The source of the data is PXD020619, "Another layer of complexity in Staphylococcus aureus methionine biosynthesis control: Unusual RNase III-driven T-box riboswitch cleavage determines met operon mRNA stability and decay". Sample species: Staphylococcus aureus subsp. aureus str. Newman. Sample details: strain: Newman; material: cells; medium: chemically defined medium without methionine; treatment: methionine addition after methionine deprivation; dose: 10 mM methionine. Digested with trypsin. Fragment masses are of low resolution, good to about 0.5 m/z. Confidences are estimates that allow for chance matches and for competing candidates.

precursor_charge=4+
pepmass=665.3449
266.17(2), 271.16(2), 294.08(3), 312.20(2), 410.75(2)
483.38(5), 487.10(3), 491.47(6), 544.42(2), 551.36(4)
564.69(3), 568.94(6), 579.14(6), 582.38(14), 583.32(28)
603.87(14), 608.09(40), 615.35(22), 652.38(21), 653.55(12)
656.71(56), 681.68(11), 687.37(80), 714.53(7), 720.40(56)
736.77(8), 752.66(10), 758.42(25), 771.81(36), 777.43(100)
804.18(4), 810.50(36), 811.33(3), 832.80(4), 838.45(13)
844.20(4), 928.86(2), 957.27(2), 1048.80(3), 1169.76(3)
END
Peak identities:
m/z 544.42: y5
m/z 551.36: y10++
m/z 736.77: y13++ +LEK
m/z 491.47: y13+++
m/z 687.37: y18+++
m/z 720.40: y19+++ +V
m/z 758.42: y20+++ +N
m/z 777.43: y21+++ +G
m/z 810.50: y22+++ +V
m/z 312.20: b3-H2O
m/z 583.32: b6-NH3
m/z 582.38: b6-H2O or b16+++
m/z 615.35: y11++ or y16+++
m/z 838.45: b23+++ or y23-NH3+++
Best hit: ETVGNVTDNKELEKEGQQDKVIGK - 99%
Calculated monoisotopic mass: 2657.3508 Da; Precursor error: -0.1 ppm; Matched intensity: 60%; Backbone bonds with an ion: 8 of 23; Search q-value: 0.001; Taxon: Staphylococcus aureus